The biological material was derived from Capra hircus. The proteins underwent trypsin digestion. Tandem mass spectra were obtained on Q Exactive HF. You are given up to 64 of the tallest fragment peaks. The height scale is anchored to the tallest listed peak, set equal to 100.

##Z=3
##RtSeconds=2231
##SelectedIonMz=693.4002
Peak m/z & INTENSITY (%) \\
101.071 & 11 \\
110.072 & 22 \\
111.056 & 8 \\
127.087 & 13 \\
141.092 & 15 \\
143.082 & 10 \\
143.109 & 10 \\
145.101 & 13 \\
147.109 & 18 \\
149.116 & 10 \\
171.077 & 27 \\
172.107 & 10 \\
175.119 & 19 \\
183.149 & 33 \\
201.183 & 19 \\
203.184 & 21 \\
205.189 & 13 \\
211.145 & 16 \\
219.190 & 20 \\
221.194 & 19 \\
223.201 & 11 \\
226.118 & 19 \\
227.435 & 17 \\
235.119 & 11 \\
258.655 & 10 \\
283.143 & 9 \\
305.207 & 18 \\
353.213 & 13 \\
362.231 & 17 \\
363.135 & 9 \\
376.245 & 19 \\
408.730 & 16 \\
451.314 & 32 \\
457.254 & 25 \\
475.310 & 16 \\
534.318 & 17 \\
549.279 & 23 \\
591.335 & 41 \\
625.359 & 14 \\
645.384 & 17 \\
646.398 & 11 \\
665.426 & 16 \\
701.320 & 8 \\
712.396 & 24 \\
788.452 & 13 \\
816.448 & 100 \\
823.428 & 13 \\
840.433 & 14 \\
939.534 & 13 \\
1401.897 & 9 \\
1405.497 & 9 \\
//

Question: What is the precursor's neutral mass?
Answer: Evaluating 3 × (m/z − 1.00728) gives 2077.179 Da.

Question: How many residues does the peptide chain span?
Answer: The peptide is 14 residues long.

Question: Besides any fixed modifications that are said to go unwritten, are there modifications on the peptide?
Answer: Yes, it bears an iTRAQ 8-plex tag on the N-terminus, propionamide on C13 and an iTRAQ 8-plex tag on K14.

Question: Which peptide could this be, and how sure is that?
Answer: (itraq8)-ASAGPQPLLVQSC(pam)K(itraq8)
Confidence: fairly confident, 90%
Runners-up: none close

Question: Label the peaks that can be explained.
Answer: imm Q at 101.07 | internal AGP at 226.12 | b1 at 376.25 | y1 at 451.31 | b3 at 534.32 | b4 at 591.34 | y2 at 625.36 | y3 at 712.40 | a6 at 788.45 | b6 at 816.45 | y4-NH3 at 823.43 | y4 at 840.43 | y5 at 939.53

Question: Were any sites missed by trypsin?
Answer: There are none.

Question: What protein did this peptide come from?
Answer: Talin 1 (TLN1, A0A452DTD0), residues 961 to 974; it is shared, with other genes numbering 1.

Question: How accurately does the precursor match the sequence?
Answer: The calculated value is m/z 693.4011, and the resulting error is -1.3 ppm.